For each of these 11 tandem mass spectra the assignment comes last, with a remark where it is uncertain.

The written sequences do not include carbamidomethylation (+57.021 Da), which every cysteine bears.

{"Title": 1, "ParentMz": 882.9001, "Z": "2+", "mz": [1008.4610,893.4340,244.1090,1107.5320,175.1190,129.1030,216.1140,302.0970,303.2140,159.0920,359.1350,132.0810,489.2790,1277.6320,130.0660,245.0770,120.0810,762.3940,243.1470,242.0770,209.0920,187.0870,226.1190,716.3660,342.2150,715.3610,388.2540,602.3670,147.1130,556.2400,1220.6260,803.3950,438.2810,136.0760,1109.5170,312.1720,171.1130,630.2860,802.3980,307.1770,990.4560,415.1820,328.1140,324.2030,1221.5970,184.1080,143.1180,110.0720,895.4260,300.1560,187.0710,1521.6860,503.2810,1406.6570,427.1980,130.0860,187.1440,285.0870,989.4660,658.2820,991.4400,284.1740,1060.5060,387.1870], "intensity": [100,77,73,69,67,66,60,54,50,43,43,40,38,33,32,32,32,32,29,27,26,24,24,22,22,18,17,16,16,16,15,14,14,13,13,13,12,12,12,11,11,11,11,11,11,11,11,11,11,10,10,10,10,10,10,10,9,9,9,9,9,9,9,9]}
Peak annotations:
- y1 +R, 175.1190
- y2 +K, 303.2140
- y4 +GE, 489.2790
- y5 +I, 602.3670
- y6 +C, 762.3940
- y7 +M, 893.4340
- y8 +D, 1008.4610
- y9 +V, 1107.5320
- y10 +L, 1220.6260
- y11 +G, 1277.6320
- y13 +DE, 1521.6860
- b2 +GW, 244.1090
- b3 +D, 359.1350
- b6 +EGL, 658.2820
- y8-H2O, 990.4560
- y8-NH3, 991.4400
- a2, 216.1140
- a6, 630.2860
- int(GL-CO), 143.1180
- int(GL), 171.1130
- int(EG), 187.0710
- int(DE), 245.0770
- int(EGL), 300.1560
- int(DEG), 302.0970
- int(DEGL), 415.1820
- W immonium, 159.0920
Match: GWDEGLVDMCIGEKR, highly likely

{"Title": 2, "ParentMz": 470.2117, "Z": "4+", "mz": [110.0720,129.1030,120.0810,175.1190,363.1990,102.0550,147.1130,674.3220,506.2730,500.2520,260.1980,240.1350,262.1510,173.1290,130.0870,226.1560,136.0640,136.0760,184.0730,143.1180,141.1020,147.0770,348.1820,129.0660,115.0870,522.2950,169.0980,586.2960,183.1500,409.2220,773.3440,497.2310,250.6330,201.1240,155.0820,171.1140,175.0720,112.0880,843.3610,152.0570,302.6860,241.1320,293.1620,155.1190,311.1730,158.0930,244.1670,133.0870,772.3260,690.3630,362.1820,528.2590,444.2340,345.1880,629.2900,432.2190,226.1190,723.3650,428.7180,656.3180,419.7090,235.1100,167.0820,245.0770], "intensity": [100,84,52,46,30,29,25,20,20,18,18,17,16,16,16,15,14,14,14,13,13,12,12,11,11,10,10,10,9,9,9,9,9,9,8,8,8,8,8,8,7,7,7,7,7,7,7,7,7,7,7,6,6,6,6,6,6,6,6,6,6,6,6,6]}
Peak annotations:
- y1 +R, 175.1190
- y2 +S, 262.1510
- y3 +T, 363.1990
- y4 +H, 500.2520
- y4++, 250.6330
- y6 +SS, 674.3220
- b2 +SS, 175.0720
- b4 +TR, 432.2190
- b6 +PG, 586.2960
- b7++ +H, 362.1820
- y1-NH3, 158.0930
- y3-H2O, 345.1880
- y6-H2O, 656.3180
- y8-H3PO4++, 428.7180
- b10-H3PO4++, 497.2310
- b16-H2O++, 843.3610
- a2, 147.0770
- H immonium, 110.0720
- R-NH3 immonium, 112.0880
Match: SSTRPGHSNS[Phospho]ISSHTSR, highly likely; SSTRPGHS[Phospho]NSISSHTSR, less likely
Positional isomers that this scan does not fully resolve.

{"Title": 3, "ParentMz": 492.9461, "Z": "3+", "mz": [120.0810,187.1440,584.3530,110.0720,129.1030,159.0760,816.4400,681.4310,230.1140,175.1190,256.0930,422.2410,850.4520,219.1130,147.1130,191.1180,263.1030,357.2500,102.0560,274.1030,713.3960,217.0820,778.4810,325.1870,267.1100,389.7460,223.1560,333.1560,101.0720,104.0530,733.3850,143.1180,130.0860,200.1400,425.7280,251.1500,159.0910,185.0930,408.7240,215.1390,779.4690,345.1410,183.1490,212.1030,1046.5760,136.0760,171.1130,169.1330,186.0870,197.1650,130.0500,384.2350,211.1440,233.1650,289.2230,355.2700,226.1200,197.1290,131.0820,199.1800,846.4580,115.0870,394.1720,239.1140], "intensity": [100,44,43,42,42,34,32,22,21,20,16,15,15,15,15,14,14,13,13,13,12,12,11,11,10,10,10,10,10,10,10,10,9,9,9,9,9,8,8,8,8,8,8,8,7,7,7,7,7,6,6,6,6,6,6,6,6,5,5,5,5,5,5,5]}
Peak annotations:
- y1 +R, 175.1190
- y6, 584.3530
- y7 +E, 713.3960
- y8 +H, 850.4520
- y8++, 425.7280
- y10 +PV, 1046.5760
- b2 +LG, 171.1130
- a2, 143.1180
- E immonium, 102.0560
- H immonium, 110.0720
- F immonium, 120.0810
Match: LGLFPVHEPAAGIR, highly likely

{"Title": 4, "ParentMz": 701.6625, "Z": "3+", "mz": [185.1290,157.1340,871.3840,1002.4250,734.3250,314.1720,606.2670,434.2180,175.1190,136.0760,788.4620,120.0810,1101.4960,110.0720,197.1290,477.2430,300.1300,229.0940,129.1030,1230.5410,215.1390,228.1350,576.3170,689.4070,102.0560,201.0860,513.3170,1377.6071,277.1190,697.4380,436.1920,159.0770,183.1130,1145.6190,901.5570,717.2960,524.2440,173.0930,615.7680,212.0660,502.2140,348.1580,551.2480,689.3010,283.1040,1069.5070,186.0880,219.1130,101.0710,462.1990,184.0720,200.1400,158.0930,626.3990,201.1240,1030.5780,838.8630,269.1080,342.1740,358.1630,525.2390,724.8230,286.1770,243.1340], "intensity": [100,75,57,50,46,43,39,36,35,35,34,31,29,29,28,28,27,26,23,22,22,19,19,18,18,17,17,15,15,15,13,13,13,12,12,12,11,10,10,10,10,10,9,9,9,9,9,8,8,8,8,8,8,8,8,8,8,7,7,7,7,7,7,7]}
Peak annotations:
- y1 +R, 175.1190
- y3 +CV, 434.2180
- y5 +GD, 606.2670
- y6 +Q, 734.3250
- y7 +H, 871.3840
- y7++, 436.1920
- y8 +M, 1002.4250
- y9 +V, 1101.4960
- y9++, 551.2480
- y10 +E, 1230.5410
- y10++, 615.7680
- y11 +F, 1377.6071
- y11++, 689.3010
- y12++ +A, 724.8230
- y14++ +NN, 838.8630
- b2 +LA, 185.1290
- b3 +E, 314.1720
- y1-NH3, 158.0930
- y6-NH3, 717.2960
- a2, 157.1340
- a3, 286.1770
- int(AE-CO), 173.0930
- int(NA), 186.0880
- int(IN-CO), 200.1400
- int(AE), 201.0860
- int(EI-CO), 215.1390
- int(AF), 219.1130
- int(IN), 228.1350
- int(NN), 229.0940
- int(EI), 243.1340
- int(MH), 269.1080
- int(FE), 277.1190
- int(NNA), 300.1300
- int(AFE), 348.1580
- int(NAFE), 462.1990
- Q immonium, 101.0710
- E immonium, 102.0560
- H immonium, 110.0720
- F immonium, 120.0810
Match: LAEINNAFEVMHQGDCVR, almost certain

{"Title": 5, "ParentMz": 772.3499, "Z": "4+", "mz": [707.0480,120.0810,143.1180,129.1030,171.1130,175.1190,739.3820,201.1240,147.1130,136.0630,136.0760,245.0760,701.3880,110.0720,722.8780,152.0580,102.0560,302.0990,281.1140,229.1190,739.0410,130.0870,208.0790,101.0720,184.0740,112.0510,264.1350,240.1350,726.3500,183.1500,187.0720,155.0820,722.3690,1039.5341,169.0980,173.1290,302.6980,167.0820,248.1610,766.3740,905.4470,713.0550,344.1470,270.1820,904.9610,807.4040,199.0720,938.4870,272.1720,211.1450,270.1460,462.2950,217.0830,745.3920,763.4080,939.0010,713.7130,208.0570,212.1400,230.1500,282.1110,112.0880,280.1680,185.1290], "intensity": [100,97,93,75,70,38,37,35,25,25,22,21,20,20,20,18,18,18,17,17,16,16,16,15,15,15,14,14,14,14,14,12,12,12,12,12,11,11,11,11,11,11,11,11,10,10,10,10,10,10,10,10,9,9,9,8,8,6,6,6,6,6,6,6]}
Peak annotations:
- y1 +K, 147.1130
- y2 +T, 248.1610
- y4 +LT, 462.2950
- y7 +TED, 807.4040
- b2 +AV, 171.1130
- b3 +V, 270.1820
- y1-H2O, 129.1030
- y1-NH3, 130.0870
- y2-H2O, 230.1500
- y16-H3PO4++, 904.9610
- a2, 143.1180
- int(DEG), 302.0990
- int(VED), 344.1470
- E immonium, 102.0560
- H immonium, 110.0720
Match: AVVEDEGISLS[Phospho]PDS[Phospho]PKKTEHTEDLTTK, about even; AVVEDEGIS[Phospho]LSPDS[Phospho]PKKTEHTEDLTTK, less likely; AVVEDEGISLS[Phospho]PDSPKKT[Phospho]EHTEDLTTK, less likely
Positional isomers that this scan does not fully resolve.

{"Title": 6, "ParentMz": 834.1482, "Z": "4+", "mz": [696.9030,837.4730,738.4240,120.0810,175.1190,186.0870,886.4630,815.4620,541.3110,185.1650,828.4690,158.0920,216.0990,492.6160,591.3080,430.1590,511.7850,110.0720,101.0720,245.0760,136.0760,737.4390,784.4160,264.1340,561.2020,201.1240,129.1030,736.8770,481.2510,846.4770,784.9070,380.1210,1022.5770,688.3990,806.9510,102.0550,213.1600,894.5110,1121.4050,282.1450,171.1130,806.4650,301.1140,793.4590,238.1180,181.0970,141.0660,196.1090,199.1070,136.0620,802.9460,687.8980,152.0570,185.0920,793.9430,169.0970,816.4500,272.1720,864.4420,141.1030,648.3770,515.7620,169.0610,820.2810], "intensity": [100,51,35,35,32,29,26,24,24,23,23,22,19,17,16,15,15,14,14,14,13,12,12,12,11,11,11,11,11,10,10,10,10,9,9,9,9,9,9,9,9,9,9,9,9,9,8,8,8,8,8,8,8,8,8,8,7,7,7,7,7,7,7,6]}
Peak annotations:
- y1 +R, 175.1190
- y7, 737.4390
- y10++ +STR, 541.3110
- y12++ +TI, 648.3770
- y13++ +P, 696.9030
- y16++ +PTT[Phospho], 886.4630
- y16+++, 591.3080
- b2 +NA, 186.0870
- b3 +D, 301.1140
- b4 +E, 430.1590
- b5 +M, 561.2020
- b8 +GDS, 820.2810
- b11 +VSD, 1121.4050
- y13-H2O++, 687.8980
- y13-NH3++, 688.3990
- y14-H3PO4++, 738.4240
- y16-H3PO4++, 837.4730
- b2-NH3, 169.0610
- a2, 158.0920
- int(PT-CO), 171.1130
- int(PT-H2O), 181.0970
- int(PT), 199.1070
- int(LS), 201.1240
- int(SQ), 216.0990
- int(DE), 245.0760
- int(PTT[Phospho]), 380.1210
- Q immonium, 101.0720
- E immonium, 102.0550
Match: NADEMGDSVSDLSQLPTT[Phospho]PTISTRPGPTPLR, highly likely

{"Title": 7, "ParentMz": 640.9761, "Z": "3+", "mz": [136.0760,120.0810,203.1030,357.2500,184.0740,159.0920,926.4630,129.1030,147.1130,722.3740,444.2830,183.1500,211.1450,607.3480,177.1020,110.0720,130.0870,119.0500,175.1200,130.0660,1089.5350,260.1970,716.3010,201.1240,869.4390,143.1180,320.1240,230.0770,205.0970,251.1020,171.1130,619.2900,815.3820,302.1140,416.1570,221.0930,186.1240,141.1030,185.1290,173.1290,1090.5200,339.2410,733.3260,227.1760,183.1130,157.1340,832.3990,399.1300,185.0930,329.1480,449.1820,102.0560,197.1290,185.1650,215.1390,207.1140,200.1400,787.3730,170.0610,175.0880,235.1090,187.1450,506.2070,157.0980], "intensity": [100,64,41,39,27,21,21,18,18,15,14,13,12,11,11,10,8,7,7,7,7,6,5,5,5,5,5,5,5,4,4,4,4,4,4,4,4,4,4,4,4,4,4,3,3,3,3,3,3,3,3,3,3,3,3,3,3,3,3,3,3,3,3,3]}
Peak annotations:
- y1 +K, 147.1130
- y2 +L, 260.1970
- y3 +P, 357.2500
- y4 +S, 444.2830
- y5 +Y, 607.3480
- y6 +D, 722.3740
- y7 +F, 869.4390
- y8 +G, 926.4630
- y9 +Y, 1089.5350
- b2 +IG, 171.1130
- b5 +FWD, 619.2900
- b6 +N, 733.3260
- b7 +V, 832.3990
- y1-H2O, 129.1030
- y1-NH3, 130.0870
- y3-H2O, 339.2410
- b6-NH3, 716.3010
- b7-NH3, 815.3820
- a2, 143.1180
- int(SP-CO), 157.0980
- int(GF-CO), 177.1020
- int(PL-CO), 183.1500
- int(SP), 185.0930
- int(GF), 205.0970
- int(PL), 211.1450
- int(YG), 221.0930
- int(DN), 230.0770
- int(YS), 251.1020
- int(WD), 302.1140
- int(GFD), 320.1240
- int(DNV), 329.1480
- int(WDN), 416.1570
- int(FWD), 449.1820
- int(GFWD), 506.2070
- F immonium, 120.0810
- Y immonium, 136.0760
- W immonium, 159.0920
Match: IGFWDNVYGFDYSPLK, almost certain

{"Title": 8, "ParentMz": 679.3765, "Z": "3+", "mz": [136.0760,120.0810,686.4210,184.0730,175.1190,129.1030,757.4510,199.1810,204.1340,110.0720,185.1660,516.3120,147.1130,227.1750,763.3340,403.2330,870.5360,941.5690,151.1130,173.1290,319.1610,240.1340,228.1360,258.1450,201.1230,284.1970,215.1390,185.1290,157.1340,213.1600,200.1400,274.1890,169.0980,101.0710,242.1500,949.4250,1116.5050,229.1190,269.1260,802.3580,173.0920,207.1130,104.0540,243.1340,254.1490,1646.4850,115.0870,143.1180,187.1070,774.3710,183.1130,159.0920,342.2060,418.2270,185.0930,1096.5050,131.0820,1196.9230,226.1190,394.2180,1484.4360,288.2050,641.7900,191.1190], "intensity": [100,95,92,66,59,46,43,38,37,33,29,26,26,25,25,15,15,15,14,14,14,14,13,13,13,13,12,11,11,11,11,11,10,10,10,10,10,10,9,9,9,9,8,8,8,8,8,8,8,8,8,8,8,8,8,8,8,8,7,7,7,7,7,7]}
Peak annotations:
- y1 +R, 175.1190
- y3 +VE, 403.2330
- y4 +L, 516.3120
- y6 +GL, 686.4210
- y7 +A, 757.4510
- y8 +L, 870.5360
- y9 +A, 941.5690
- b2 +IL, 227.1750
- b7-NH3, 802.3580
- a2, 199.1810
- int(AL-CO), 157.1340
- int(AL), 185.1290
- int(LV-CO), 185.1660
- int(VE-CO), 201.1230
- int(LV), 213.1600
- int(EL-CO), 215.1390
- int(VE), 229.1190
- int(LAG), 242.1500
- int(EL), 243.1340
- int(GLL), 284.1970
- F immonium, 120.0810
- Y immonium, 136.0760
Match: ILNSFDELYALAGLLVER, highly likely

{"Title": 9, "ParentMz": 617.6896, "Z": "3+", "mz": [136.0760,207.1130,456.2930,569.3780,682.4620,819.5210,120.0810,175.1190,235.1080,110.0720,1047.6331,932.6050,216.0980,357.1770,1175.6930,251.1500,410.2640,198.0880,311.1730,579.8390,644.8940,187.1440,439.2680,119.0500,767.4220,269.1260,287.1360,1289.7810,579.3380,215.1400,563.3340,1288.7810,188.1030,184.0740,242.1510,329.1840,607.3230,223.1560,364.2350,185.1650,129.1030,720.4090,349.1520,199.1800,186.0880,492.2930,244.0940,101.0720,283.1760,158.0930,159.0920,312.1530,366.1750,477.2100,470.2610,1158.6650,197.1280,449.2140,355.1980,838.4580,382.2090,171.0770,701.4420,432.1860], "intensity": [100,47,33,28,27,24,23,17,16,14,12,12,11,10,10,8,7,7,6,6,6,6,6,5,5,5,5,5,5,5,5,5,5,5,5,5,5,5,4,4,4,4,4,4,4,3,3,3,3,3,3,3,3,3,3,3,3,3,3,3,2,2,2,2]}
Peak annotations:
- y1 +R, 175.1190
- y4 +PAL, 456.2930
- y5 +L, 569.3780
- y6 +I, 682.4620
- y7 +H, 819.5210
- y7++, 410.2640
- y8 +L, 932.6050
- y9 +D, 1047.6331
- y10 +Q, 1175.6930
- y11 +L, 1288.7810
- y11++, 644.8940
- y15+++, 563.3340
- b2 +YA, 235.1080
- b3 +N, 349.1520
- y1-NH3, 158.0930
- y4-NH3, 439.2680
- y10-NH3, 1158.6650
- y10-H2O++, 579.3380
- y10-NH3++, 579.8390
- b4-H2O, 432.1860
- a2, 207.1130
- int(AN), 186.0880
- int(TL-CO), 187.1440
- int(NT-CO), 188.1030
- int(TL-H2O), 197.1280
- int(NT-H2O), 198.0880
- int(TL), 215.1400
- int(NT), 216.0980
- int(LH-CO), 223.1560
- int(LQ), 242.1510
- int(QD), 244.0940
- int(LH), 251.1500
- int(ANT-H2O), 269.1260
- int(ANT), 287.1360
- int(NTL-H2O), 311.1730
- int(NTL), 329.1840
- int(LQD), 357.1770
- int(LHI), 364.2350
- int(DLH), 366.1750
- int(LLQD), 470.2610
- Q immonium, 101.0720
- H immonium, 110.0720
- Y immonium, 136.0760
- y11 13C, 1289.7810
Match: YANTLLQDLHILPALR, almost certain

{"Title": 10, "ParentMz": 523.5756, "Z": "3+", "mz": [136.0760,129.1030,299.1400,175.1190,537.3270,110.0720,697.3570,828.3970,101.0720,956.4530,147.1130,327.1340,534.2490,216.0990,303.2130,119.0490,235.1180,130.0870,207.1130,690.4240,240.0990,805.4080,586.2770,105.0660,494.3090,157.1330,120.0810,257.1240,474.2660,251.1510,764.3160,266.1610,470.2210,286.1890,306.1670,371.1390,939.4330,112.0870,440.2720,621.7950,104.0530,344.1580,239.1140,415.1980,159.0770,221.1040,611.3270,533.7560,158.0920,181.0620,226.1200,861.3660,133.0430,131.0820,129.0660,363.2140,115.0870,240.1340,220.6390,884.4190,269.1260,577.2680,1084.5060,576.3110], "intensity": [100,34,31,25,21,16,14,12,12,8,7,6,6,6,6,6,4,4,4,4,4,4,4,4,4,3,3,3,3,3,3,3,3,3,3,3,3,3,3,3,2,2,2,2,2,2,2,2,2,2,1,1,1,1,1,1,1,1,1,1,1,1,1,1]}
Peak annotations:
- y1 +R, 175.1190
- y2 +K, 303.2130
- y3 +H, 440.2720
- y3++, 220.6390
- y4 +P, 537.3270
- y5 +C, 697.3570
- y6 +M, 828.3970
- y7 +Q, 956.4530
- y8 +Q, 1084.5060
- y9++ +S, 586.2770
- y10++ +A, 621.7950
- b2 +YY, 327.1340
- y1-NH3, 158.0920
- y2-NH3, 286.1890
- y7-NH3, 939.4330
- y7-NH3++, 470.2210
- y8-NH3++, 534.2490
- y9-H2O++, 577.2680
- a2, 299.1400
- int(AS-CO), 131.0820
- int(AS), 159.0770
- int(SQ), 216.0990
- int(PH), 235.1180
- int(QQ), 257.1240
- int(HK), 266.1610
- int(SQQ), 344.1580
- int(PHK), 363.2140
- Q immonium, 101.0720
- M immonium, 104.0530
- H immonium, 110.0720
- R-NH3 immonium, 112.0870
- C(cam) immonium, 133.0430
- Y immonium, 136.0760
Match: YYASQQMCPHKR, almost certain

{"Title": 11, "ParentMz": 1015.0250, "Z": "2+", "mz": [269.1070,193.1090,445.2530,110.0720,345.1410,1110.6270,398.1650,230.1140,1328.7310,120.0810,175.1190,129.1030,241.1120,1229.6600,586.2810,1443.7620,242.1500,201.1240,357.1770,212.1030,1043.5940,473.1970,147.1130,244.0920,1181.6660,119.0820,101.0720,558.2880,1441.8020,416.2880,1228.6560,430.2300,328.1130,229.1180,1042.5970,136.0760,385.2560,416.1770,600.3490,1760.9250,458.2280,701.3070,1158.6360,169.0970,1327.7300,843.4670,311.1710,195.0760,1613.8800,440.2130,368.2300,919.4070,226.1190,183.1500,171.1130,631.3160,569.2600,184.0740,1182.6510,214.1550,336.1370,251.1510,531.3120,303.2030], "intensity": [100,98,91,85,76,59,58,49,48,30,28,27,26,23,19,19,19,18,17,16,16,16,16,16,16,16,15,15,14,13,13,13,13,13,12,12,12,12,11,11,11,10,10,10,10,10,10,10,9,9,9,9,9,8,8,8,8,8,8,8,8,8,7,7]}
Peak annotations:
- y1 +R, 175.1190
- y4 +GNV, 445.2530
- y6 +AD, 631.3160
- y8 +VL, 843.4670
- y11 +PAV, 1110.6270
- y12 +A, 1181.6660
- y13 +F, 1328.7310
- y14 +D, 1443.7620
- y16 +GI, 1613.8800
- y17 +F, 1760.9250
- b2 +HM, 269.1070
- b3 +F, 416.1770
- b4 +G, 473.1970
- b5 +I, 586.2810
- b6 +D, 701.3070
- b8 +FA, 919.4070
- b3-H2O, 398.1650
- a2, 241.1120
- a5, 558.2880
- int(AP), 169.0970
- int(GI), 171.1130
- int(ID-CO), 201.1240
- int(ID), 229.1180
- int(ADG), 244.0920
- int(MFG), 336.1370
- int(LADG), 357.1770
- H immonium, 110.0720
- F immonium, 120.0810
Match: HMFGIDFAPAVVLADGNVR, almost certain

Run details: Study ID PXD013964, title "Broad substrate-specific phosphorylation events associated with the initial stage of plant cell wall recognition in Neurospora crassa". Species sampled: Neurospora crassa. Protease for the digest: trypsin. For these measurements the instrument was Q Exactive.